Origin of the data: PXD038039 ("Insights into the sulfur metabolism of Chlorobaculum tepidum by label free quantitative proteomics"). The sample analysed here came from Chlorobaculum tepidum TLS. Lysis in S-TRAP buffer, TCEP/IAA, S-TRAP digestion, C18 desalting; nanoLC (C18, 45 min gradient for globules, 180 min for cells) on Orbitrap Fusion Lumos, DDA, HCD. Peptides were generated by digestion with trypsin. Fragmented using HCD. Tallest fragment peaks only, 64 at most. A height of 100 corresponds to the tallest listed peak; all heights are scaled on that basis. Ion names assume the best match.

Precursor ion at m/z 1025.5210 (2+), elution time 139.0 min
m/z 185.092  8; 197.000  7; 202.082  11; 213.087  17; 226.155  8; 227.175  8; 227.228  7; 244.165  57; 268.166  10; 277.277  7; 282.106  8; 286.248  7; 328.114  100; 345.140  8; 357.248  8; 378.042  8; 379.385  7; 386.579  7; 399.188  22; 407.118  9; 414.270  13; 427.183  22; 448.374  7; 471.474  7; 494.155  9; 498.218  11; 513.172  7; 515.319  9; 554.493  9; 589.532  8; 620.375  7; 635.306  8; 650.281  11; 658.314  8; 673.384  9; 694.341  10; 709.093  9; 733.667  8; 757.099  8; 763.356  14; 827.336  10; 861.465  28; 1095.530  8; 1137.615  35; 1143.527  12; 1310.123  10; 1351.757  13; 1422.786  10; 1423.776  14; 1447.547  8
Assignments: y2 +PK 244.165 | y3 +L 357.248 | y4 +G 414.270 | y5 +T 515.319 | y7 +GT 673.384 | y9 +TS 861.465 | y11 +IY 1137.615 | y13 +TL 1351.757 | y14 +A 1422.786 | b2 +SN 202.082 | y2-H2O 226.155 | b3-NH3 282.106 | GLP internal 268.166 | PDD internal 328.114 | PDDV internal 427.183 | PDDVA internal 498.218
Rank 1: SNPDDVATLIYTSGTTGLPK, probability 99%
Mods: none
Calculated mass: 2049.0266 Da
Share of listed intensity explained: 53%
Bond coverage: 10 of 19
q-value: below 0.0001
Source protein: Long-chain-fatty-acid--CoA ligase, putative (CT1156, Q8KD98)
Protein positions: 220-239
Organism: Chlorobaculum tepidum